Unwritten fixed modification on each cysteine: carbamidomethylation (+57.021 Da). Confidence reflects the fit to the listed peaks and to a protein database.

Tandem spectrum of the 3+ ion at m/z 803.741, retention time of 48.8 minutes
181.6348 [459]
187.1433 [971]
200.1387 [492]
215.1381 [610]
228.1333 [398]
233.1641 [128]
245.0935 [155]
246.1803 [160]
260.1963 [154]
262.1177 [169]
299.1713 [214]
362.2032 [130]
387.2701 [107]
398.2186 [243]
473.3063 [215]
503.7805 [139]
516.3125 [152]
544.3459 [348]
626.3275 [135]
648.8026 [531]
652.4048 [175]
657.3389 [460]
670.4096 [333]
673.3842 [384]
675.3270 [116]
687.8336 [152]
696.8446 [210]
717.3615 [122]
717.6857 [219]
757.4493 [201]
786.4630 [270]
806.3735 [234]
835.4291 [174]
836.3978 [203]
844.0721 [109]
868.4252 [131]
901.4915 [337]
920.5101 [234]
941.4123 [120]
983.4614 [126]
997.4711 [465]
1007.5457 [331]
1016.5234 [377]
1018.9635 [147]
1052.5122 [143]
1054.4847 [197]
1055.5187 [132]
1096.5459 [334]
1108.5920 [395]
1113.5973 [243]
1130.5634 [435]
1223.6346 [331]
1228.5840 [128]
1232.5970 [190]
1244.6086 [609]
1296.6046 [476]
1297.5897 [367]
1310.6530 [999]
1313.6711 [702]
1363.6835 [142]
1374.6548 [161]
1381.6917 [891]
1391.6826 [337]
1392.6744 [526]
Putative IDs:
- FIHLDQNEVPETEHFEAIIK, probability 90%
Theoretical neutral mass: 2408.2012 Da; Matched intensity: 22%; Backbone bonds with an ion: 8 of 19; Protein: Killer toxin-resistance protein 5 (KRE5, P22023); Organism: Saccharomyces cerevisiae; Precursor neutral mass: 2408.201 Da
Peak assignments:
181.6348 [459] ?
187.1433 [971] y3 2+
200.1387 [492] ?
215.1381 [610] ?
228.1333 [398] ?
233.1641 [128] a2
245.0935 [155] ?
246.1803 [160] ?
260.1963 [154] y2
262.1177 [169] ?
299.1713 [214] ?
362.2032 [130] ?
387.2701 [107] ?
398.2186 [243] b3
473.3063 [215] ?
503.7805 [139] ?
516.3125 [152] ?
544.3459 [348] ?
626.3275 [135] b5
648.8026 [531] ?
652.4048 [175] ?
657.3389 [460] y11 2+
670.4096 [333] ?
673.3842 [384] ?
675.3270 [116] ?
687.8336 [152] ?
696.8446 [210] ?
717.3615 [122] ?
717.6857 [219] ?
757.4493 [201] ?
786.4630 [270] ?
806.3735 [234] ?
835.4291 [174] ?
836.3978 [203] b14-H2O 2+
844.0721 [109] ?
868.4252 [131] b7
901.4915 [337] ?
920.5101 [234] ?
941.4123 [120] ?
983.4614 [126] b16 2+
997.4711 [465] b8
1007.5457 [331] ?
1016.5234 [377] ?
1018.9635 [147] b17 2+
1052.5122 [143] ?
1054.4847 [197] ?
1055.5187 [132] ?
1096.5459 [334] b9
1108.5920 [395] ?
1113.5973 [243] ?
1130.5634 [435] ?
1223.6346 [331] ?
1228.5840 [128] ?
1232.5970 [190] ?
1244.6086 [609] ?
1296.6046 [476] ?
1297.5897 [367] ?
1310.6530 [999] ?
1313.6711 [702] y11
1363.6835 [142] ?
1374.6548 [161] ?
1381.6917 [891] ?
1391.6826 [337] ?
1392.6744 [526] ?
Looks chimeric with: TLFNNDDIEANLVK/2 at m/z 803.41, with 215.14 (b2), 246.18 (y2), 473.31 (y4), 544.35 (y5), 673.38 (y6), 901.49 (y8), 1016.52 (y9), 1130.56 (y10), 1244.61 (y11), 1391.68 (y12)

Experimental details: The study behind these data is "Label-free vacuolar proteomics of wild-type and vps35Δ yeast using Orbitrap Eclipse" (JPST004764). Source species: Saccharomyces cerevisiae. Conditions of this sample: strain: BY4741; material: isolated vacuoles; genotype: vps35 deletion; time: stationary phase. The proteins were cleaved with trypsin. Instrument used: Orbitrap Eclipse. Fragmentation used: HCD.